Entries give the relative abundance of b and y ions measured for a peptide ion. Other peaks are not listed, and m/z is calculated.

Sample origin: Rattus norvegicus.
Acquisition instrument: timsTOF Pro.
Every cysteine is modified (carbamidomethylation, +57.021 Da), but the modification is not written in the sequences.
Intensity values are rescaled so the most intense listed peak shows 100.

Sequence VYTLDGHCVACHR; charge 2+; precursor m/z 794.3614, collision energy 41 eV
263.139 88 b2
364.187 49 b3
543.246 47 y4
592.298 42 b5
642.314 67 y5
786.378 68 b7
802.345 100 y6
939.404 88 y7
946.409 24 b8
996.425 47 y8
1111.452 49 y9
1224.536 25 y10
1276.545 48 b11
1325.584 64 y11

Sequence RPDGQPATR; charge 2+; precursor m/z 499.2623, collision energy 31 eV
254.161 21 b2
276.167 31 y2
347.204 37 y3
369.188 100 b3
426.210 33 b4
444.257 32 y4
554.268 66 b5
629.337 29 y6
722.358 30 b7
744.363 47 y7
823.406 38 b8
841.416 67 y8

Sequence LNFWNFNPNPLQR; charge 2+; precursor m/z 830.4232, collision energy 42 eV
303.178 29 y2
375.203 52 b3
416.262 5 y3
513.314 79 y4
561.282 13 b4
627.357 32 y5
675.325 6 b5
724.410 100 y6
822.393 37 b6
838.453 33 y7
936.436 17 b7
985.521 27 y8
1033.489 35 b8
1099.564 20 y9
1244.585 18 b10
1285.644 26 y10
1432.712 15 y11

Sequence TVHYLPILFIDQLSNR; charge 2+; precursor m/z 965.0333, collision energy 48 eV
501.246 96 b4
614.330 77 b5
617.337 98 y5
732.363 52 y6
1315.737 100 y11
1428.821 42 y12
1591.884 90 y13

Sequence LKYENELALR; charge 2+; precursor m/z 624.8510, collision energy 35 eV
242.186 35 b2
288.203 30 y2
359.240 27 y3
405.250 4 b3
472.324 40 y4
534.292 11 b4
601.367 20 y5
715.410 31 y6
777.378 29 b6
844.452 66 y7
890.462 16 b7
1007.516 100 y8
1135.611 16 y9

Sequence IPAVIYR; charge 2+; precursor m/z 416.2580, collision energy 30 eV
211.144 68 b2
282.181 66 b3
550.335 100 y4
621.372 42 y5
718.425 74 y6

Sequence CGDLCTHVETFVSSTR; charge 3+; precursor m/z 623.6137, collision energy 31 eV
218.059 79 b2
333.086 73 b3
399.211 75 y7^2
422.657 58 b7^2
450.231 44 y4
536.713 85 b9^2
549.299 56 y5
581.796 11 y10^2
587.237 30 b10^2
660.771 65 b11^2
696.367 75 y6
707.249 56 b6
712.335 58 y12^2
768.877 55 y13^2
797.415 78 y7
826.391 63 y14^2
854.902 100 y15^2
926.458 73 y8
943.376 35 b8
1025.526 42 y9
1173.466 19 b10

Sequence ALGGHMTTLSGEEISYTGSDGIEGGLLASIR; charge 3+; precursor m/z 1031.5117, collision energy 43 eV
288.203 71 y2
375.235 61 y3
446.272 35 y4
559.356 44 y5
642.798 67 b13^2
668.318 50 b7
672.440 38 y6
672.859 100 y14^2
699.340 43 b14^2
723.383 58 y15^2
729.462 28 y7
742.856 56 b15^2
786.483 44 y8
804.915 60 y16^2
824.388 99 b16^2
848.431 42 y17^2
874.912 9 b17^2
882.450 54 b9
903.422 47 b18^2
915.526 24 y9
946.938 56 b19^2
969.482 23 b10
1004.452 36 b20^2
1026.504 64 b11
1028.610 38 y10
1032.963 71 b21^2
1085.631 16 y11
1155.546 84 b12
1200.658 36 y12
1211.047 16 b25^2
1287.690 21 y13
1324.131 31 b27^2
1397.673 8 b14
1397.682 28 y27^2
1403.166 68 b29^2
1445.759 21 y15
1608.823 48 y16

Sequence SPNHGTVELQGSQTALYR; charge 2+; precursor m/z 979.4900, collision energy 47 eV
436.194 81 b4
451.266 36 y3
493.215 96 b5
594.263 40 b6
623.351 90 y5
693.331 59 b7
822.374 64 b8
895.463 80 y8
935.458 100 b9
1063.517 94 b10
1136.606 66 y10
1265.648 34 y11
1465.765 94 y13